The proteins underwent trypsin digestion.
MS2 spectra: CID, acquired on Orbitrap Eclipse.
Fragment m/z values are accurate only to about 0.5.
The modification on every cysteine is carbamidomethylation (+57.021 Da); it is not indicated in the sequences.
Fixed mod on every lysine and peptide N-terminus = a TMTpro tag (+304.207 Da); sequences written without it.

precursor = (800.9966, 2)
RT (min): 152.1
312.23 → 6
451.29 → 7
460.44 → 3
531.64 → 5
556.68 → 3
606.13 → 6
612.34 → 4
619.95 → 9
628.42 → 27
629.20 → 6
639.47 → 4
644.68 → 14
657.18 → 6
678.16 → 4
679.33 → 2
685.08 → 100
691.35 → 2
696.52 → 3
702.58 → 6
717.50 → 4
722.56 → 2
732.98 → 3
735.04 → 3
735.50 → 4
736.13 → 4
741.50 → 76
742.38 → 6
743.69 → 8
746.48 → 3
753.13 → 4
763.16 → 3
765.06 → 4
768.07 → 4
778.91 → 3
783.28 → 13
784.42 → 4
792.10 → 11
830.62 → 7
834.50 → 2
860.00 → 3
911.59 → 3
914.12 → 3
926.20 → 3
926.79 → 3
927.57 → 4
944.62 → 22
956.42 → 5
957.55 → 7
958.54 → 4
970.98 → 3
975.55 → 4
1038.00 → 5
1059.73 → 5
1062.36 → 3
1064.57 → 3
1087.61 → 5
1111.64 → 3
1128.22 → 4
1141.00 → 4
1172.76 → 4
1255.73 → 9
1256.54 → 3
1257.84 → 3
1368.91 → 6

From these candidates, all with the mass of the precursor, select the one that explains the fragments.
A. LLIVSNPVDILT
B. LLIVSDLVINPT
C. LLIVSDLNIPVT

LLIVSNPVDILT (A).

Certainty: 0.99
Fragment ions:
mz,ion
957.55,y9
644.68,b3
743.69,b4
830.62,b5
944.62,b6
1255.73,b9
1368.91,b10
639.47,y6-18
926.79,b6-18
927.57,b6-17
792.10,precursor-18^2
958.54,y9 M+1
1256.54,b9 M+1